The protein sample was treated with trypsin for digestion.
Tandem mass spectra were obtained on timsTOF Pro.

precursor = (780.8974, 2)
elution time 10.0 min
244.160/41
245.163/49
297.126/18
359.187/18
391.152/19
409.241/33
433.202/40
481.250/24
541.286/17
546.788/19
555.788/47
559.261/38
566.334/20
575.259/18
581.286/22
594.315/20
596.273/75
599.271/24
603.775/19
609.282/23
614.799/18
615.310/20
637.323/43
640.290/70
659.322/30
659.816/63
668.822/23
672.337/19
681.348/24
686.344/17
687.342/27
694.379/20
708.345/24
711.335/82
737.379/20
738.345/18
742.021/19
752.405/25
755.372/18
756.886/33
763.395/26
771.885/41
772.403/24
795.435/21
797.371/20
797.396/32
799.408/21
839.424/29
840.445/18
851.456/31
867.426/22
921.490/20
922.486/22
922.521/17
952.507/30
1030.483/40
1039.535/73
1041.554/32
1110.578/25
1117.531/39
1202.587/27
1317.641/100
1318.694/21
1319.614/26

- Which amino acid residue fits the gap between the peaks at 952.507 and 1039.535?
  Taking the difference yields 87.028, in agreement with serine (S), residue mass 87.032.

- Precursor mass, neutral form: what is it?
  Multiplying (m/z − 1.00728) by 2 gives a neutral mass of 1559.780 Da.

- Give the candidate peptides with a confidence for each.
  * SLSYASLKAGSHDPK: 0.99

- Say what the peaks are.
  y2 244.160 | y3 359.187 | b4-18 433.202 | b10-17^2 481.250 | y11-18^2 546.788 | y11^2 555.788 | a6 581.286 | b6 609.282 | y12^2 637.323 | y6 640.290 | b13^2 659.322 | y7 711.335 | y14^2 737.379 | precursor-18^2 771.885 | y8 839.424 | b9 921.490 | b9+i 922.486 | y9 952.507 | y10 1039.535 | y11 1110.578 | b12 1202.587 | b13 1317.641

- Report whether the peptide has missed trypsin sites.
  Missed sites: 1, after K8.

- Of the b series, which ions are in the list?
  b6, b9, b12 and b13.

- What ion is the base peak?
  At m/z 1317.641: b13, corresponding to the first 13 residues (SLSYASLKAGSHD), charge 1+.